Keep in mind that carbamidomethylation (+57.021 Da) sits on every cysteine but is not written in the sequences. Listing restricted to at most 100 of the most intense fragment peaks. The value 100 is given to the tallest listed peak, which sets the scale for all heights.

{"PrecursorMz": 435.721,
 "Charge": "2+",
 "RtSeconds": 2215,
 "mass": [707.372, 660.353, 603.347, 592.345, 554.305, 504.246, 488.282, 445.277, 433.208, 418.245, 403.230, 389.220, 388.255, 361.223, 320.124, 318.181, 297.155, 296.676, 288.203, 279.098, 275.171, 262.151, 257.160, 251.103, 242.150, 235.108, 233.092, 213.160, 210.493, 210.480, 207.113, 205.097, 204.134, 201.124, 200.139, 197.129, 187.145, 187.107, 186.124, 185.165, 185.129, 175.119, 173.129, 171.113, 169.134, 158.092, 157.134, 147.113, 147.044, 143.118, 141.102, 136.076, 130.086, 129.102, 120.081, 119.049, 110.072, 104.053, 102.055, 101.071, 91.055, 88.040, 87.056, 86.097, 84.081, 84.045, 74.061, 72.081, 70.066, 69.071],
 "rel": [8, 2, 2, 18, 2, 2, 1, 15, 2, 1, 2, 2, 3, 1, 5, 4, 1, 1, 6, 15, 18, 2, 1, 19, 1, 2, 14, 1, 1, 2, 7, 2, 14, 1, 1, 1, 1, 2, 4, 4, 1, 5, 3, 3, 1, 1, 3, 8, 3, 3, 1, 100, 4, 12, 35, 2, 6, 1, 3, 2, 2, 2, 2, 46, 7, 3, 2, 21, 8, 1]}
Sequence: YDFGLAGK - confident
Theoretical neutral mass: 869.4283 Da
Explained intensity: 74%
Bonds covered: 7 of 7
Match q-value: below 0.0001
Protein's organism: Cupriavidus necator
Neutral mass: 869.427 Da
Order not shown by the fragments: none
Ions assigned: 84.08 is immonium K-NH3; 86.10 is immonium L/I; 88.04 is immonium D; 120.08 is immonium F; 129.10 is y1-H2O; 130.09 is y1-NH3; 136.08 is immonium Y; 143.12 is internal GL-CO; 147.11 is y1; 157.13 is internal LA-CO; 171.11 is internal GL; 185.13 is internal LA; 186.12 is y2-H2O; 187.11 is y2-NH3; 204.13 is y2; 205.10 is internal FG; 242.15 is internal GLA; 251.10 is a2; 257.16 is y3-H2O; 275.17 is y3; 279.10 is b2; 296.68 is y6++; 318.18 is internal FGL; 320.12 is internal DFG; 388.26 is y4; 389.22 is internal FGLA; 433.21 is internal DFGL; 445.28 is y5; 592.35 is y6; 707.37 is y7

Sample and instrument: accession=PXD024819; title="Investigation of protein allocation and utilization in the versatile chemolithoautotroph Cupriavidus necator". The sample was prepared from Cupriavidus necator H16. Sample conditions: strain: H16 (DSM 428); genome: GCA_000009285.2; material: whole cells; setting: chemostat steady state; medium: minimal medium, ammonium limitation (fructose carbon source); dilution rate: 0.20 per hour. Cleaved with trypsin. The instrument was Q Exactive HF, and the fragmentation method was HCD.